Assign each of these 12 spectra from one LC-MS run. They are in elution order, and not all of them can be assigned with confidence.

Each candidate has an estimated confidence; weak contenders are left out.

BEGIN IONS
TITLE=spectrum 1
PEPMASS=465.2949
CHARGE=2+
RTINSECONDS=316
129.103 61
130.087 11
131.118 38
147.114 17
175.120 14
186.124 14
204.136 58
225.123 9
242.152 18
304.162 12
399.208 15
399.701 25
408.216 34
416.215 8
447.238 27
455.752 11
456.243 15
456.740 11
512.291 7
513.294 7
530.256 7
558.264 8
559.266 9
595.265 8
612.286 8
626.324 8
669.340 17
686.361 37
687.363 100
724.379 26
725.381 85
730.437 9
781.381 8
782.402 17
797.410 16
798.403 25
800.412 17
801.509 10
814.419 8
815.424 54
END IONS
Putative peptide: KAVIKENK, 90%
Calculated mass: 928.5706 Da
Precursor mass error: +5.0 ppm
Explained intensity: 11%
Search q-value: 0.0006
Peak annotations: y1-H2O+ at 129.103, y1-NH3+ at 130.087, y1+ at 147.114, y6+ at 730.437
Further peaks fit a co-eluting peptide: LQNRPDGK/2 at m/z 464.26, with y2+ at 204.136, b2+ at 242.152, y4+ at 416.215, b4+ at 512.291, y6+ at 686.361, y7+ at 814.419

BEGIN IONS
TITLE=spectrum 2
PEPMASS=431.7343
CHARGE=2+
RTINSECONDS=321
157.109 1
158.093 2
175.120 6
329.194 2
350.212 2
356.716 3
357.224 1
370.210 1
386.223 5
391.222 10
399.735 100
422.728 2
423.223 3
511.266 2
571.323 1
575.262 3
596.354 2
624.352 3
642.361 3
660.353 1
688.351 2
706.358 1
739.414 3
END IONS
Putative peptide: RAEM(ox)ALR, 90%
Calculated mass: 861.4491 Da
Precursor mass error: +5.8 ppm
Explained intensity: 80%
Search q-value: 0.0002
Peak annotations: y1-H2O+ at 157.109, y1-NH3+ at 158.093, y1+ at 175.120, a3+ at 329.194, parent-CH4SO++ at 399.735, parent-H2O++ at 422.728, parent-NH3++ at 423.223, b5-CH4SO+ at 511.266, y5-CH4SO+ at 571.323, b5+ at 575.262, y6-CH4SO+ at 642.361, a6+ at 660.353, b6+ at 688.351, y6+ at 706.358

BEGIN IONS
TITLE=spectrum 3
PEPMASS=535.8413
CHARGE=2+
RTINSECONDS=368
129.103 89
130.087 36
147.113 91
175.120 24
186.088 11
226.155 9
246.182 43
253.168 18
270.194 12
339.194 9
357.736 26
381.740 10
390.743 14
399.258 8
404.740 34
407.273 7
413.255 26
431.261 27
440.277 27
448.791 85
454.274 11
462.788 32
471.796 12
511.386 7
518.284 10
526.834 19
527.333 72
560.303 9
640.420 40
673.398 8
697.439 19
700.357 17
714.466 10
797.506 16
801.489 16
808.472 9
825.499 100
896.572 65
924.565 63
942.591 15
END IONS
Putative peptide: LRKIEGQVK, 99%
Calculated mass: 1069.6608 Da
Precursor mass error: +6.8 ppm
Explained intensity: 75%
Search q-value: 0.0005
Peak annotations: y1-H2O+ at 129.103, y1-NH3+ at 130.087, y1+ at 147.113, internal GQ at 186.088, y2+ at 246.182, b2-NH3+ at 253.168, b2+ at 270.194, b7-NH3++ at 404.740, b7++ at 413.255, y4+ at 431.261, b8-NH3++ at 454.274, b8++ at 462.788, parent-H2O++ at 526.834, parent-NH3++ at 527.333, y5+ at 560.303, b5+ at 640.420, y6+ at 673.398, b6+ at 697.439, a7+ at 797.506, y7+ at 801.489, b7-NH3+ at 808.472, b7+ at 825.499, a8+ at 896.572, b8+ at 924.565

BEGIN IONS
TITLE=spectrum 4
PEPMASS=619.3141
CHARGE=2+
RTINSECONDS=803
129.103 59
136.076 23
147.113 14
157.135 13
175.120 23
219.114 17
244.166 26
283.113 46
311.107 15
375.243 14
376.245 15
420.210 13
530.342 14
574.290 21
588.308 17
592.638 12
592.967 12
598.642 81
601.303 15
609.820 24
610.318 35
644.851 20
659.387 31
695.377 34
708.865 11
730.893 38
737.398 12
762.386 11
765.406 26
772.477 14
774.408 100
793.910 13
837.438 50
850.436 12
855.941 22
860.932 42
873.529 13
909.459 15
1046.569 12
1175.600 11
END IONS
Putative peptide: NTTANIDIM(ox)TK, 60%
Peak annotations: y1-H2O+ at 129.103, y1+ at 147.113, y7+ at 850.436

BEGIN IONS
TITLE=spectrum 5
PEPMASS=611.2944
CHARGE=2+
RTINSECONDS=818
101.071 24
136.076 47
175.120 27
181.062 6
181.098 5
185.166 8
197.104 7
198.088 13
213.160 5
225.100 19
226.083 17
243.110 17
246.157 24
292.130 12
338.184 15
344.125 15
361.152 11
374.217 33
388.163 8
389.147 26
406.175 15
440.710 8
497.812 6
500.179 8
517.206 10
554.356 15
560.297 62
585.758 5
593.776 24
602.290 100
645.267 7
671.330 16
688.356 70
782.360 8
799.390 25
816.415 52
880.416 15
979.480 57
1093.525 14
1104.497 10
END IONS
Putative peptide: QNYQQWQAR, 99%
Calculated mass: 1220.5687 Da
Precursor mass error: +4.6 ppm
Explained intensity: 79%
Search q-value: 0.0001
Peak annotations: a1+ at 101.071, imm. Y at 136.076, y1+ at 175.120, b2-H2O+ at 225.100, b2-NH3+ at 226.083, b2+ at 243.110, y2+ at 246.157, internal YQ at 292.130, y3+ at 374.217, b3-H2O+ at 388.163, b3-NH3+ at 389.147, b3+ at 406.175, b4-NH3+ at 517.206, y4+ at 560.297, parent-H2O++ at 602.290, b5-NH3+ at 645.267, y5-NH3+ at 671.330, y5+ at 688.356, y6-NH3+ at 799.390, y6+ at 816.415, y7+ at 979.480, y8+ at 1093.525

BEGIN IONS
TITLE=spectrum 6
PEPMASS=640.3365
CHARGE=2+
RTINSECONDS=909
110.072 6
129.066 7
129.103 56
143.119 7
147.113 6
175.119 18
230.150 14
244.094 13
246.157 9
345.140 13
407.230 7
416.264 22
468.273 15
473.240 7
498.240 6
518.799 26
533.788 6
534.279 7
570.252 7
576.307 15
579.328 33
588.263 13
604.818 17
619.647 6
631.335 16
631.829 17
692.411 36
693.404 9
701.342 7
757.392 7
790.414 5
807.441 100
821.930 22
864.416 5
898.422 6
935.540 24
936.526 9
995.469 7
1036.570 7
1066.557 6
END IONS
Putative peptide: AGDTKDLYGIAR, 99%
Calculated mass: 1278.6568 Da
Precursor mass error: +1.3 ppm
Explained intensity: 72%
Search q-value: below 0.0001
Peak annotations: b2+ at 129.066, y1+ at 175.119, internal TK at 230.150, b3+ at 244.094, y2+ at 246.157, b4+ at 345.140, y4+ at 416.264, y8++ at 468.273, b5+ at 473.240, y9++ at 518.799, b6-H2O+ at 570.252, y10++ at 576.307, y5+ at 579.328, b6+ at 588.263, y11++ at 604.818, parent-H2O++ at 631.335, parent-NH3++ at 631.829, y6+ at 692.411, b7+ at 701.342, y7-NH3+ at 790.414, y7+ at 807.441, b8+ at 864.416, y8+ at 935.540, y9+ at 1036.570

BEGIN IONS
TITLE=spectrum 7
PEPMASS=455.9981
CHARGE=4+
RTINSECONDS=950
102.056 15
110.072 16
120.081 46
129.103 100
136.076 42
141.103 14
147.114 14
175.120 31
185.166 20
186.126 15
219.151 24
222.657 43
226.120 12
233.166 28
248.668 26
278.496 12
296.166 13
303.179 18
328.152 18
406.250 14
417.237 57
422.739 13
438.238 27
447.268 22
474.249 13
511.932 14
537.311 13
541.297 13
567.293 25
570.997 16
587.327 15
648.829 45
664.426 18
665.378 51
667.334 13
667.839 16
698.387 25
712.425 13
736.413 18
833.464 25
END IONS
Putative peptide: IFVKDEAANPAGSFKAR, 90%
Calculated mass: 1819.9581 Da
Precursor mass error: +2.9 ppm
Explained intensity: 35%
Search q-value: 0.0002
Peak annotations: imm. E at 102.056, imm. F at 120.081, y1+ at 175.120, internal PAG at 226.120, a2+ at 233.166, y8+++ at 278.496, y5-NH3++ at 296.166, y8++ at 417.237, y6+ at 665.378, y13++ at 667.334, y13++ iso1 at 667.839, y7+ at 736.413, y8+ at 833.464

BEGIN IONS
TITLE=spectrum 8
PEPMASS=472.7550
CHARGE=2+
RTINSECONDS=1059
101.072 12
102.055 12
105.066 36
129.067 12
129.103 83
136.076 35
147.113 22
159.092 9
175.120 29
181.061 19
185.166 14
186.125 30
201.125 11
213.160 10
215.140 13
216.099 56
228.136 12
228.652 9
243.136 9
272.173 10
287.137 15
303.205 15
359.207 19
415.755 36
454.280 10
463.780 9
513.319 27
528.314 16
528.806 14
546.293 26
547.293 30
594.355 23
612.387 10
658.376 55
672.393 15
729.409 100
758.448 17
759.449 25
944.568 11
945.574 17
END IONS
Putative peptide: SQAWLSPR, 99%
Calculated mass: 943.4876 Da
Precursor mass error: +8.3 ppm
Explained intensity: 35%
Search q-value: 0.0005
Peak annotations: imm. Q at 101.072, imm. W at 159.092, y1+ at 175.120, b2+ at 216.099, y4-NH3++ at 228.136, y2+ at 272.173, b3+ at 287.137, y3+ at 359.207, y4-H2O+ at 454.280, y5+ at 658.376, y6+ at 729.409

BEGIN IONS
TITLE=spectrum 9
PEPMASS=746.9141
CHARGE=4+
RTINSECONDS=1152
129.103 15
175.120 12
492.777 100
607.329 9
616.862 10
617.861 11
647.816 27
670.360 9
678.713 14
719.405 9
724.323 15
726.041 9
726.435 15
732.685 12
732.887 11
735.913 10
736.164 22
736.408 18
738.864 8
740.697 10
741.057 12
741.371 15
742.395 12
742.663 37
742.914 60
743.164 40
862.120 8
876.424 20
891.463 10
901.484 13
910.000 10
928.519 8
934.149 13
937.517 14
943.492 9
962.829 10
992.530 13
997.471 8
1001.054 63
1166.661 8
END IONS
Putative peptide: RTQVIQPETLPQVRPAADAPMASRPVR, 60%
Peak annotations: y1+ at 175.120, y9++ at 492.777, b6+ at 726.435, parent-NH3++++ at 742.663, parent-NH3++++ iso1 at 742.914, parent-NH3++++ iso2 at 743.164, y17-NH3++ at 901.484, y17++ at 910.000, b26+++ at 937.517, b18++ at 1001.054, b10+ at 1166.661

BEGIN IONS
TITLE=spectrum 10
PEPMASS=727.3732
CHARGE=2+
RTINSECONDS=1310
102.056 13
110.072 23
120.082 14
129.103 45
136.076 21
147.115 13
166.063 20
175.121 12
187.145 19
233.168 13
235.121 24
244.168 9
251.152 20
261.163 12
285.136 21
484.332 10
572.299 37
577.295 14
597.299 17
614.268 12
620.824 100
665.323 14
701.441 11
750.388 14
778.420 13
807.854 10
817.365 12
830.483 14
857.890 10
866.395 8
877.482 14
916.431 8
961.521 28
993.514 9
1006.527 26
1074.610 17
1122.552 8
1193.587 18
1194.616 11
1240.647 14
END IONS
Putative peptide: FLAEDKGEIFER, 90%
Calculated mass: 1452.7249 Da
Precursor mass error: +4.8 ppm
Explained intensity: 18%
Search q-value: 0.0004
Peak annotations: imm. E at 102.056, imm. F at 120.082, y1+ at 175.121, a2+ at 233.168, b2+ at 261.163, y10++ at 597.299, y6+ at 750.388, y8+ at 993.514, y9+ at 1122.552, y10+ at 1193.587

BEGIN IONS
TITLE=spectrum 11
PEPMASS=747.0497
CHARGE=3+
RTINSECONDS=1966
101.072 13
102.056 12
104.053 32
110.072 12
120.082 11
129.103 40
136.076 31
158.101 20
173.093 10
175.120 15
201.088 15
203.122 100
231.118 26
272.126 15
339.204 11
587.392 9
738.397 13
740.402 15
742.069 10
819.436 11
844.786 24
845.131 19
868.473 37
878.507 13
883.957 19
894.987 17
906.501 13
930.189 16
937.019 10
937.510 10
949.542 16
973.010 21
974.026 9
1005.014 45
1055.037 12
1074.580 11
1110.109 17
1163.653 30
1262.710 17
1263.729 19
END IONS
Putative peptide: MVGGQEDM(ox)IVDVAYQLAQKK, 90%
Calculated mass: 2238.1024 Da
Precursor mass error: +11.1 ppm
Explained intensity: 55%
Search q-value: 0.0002
Peak annotations: imm. Q at 101.072, imm. E at 102.056, imm. M at 104.053, y1-H2O+ at 129.103, imm. Y at 136.076, a2+ at 203.122, b2+ at 231.118, y5+ at 587.392, y14++ at 819.436, y7+ at 878.507, y15++ at 883.957, y8+ at 949.542, y18-CH4SO++ at 973.010, y18++ at 1005.014, y10+ at 1163.653, y11+ at 1262.710

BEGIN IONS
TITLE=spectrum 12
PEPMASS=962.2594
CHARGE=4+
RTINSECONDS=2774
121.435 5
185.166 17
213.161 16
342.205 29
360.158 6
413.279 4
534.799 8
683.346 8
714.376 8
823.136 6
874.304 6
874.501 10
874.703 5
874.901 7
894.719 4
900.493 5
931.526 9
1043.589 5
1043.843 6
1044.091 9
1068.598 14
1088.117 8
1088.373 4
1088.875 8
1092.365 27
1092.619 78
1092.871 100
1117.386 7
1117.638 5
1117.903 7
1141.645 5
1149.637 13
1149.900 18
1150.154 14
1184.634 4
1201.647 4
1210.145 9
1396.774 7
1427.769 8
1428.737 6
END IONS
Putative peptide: GLSGKDAEHILDEIGITVNKNTIPFDPAGPNVTSGIR, 60%
Peak annotations: y11++ at 534.799, b13++ at 683.346, y14++ at 714.376, y9+ at 900.493, y11+ at 1068.598, y23++ at 1184.634, b23-NH3++ at 1201.647, b23++ at 1210.145, y14+ at 1427.769

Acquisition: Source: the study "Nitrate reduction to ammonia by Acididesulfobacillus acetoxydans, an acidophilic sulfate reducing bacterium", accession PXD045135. The sample under study is from Acididesulfobacillus acetoxydans. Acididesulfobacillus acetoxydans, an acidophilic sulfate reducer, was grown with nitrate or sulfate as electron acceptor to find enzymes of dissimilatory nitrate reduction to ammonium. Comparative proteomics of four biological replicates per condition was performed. Conditions of this sample: strain: DSM 29876; material: cells; medium: anoxic basal medium with glycerol and yeast extract; time: mid-exponential phase; treatment: sulfate as electron acceptor (20 mM sulfate). The peptides come from proteins digested with trypsin. How were the spectra acquired? On Orbitrap Exploris 480, using HCD.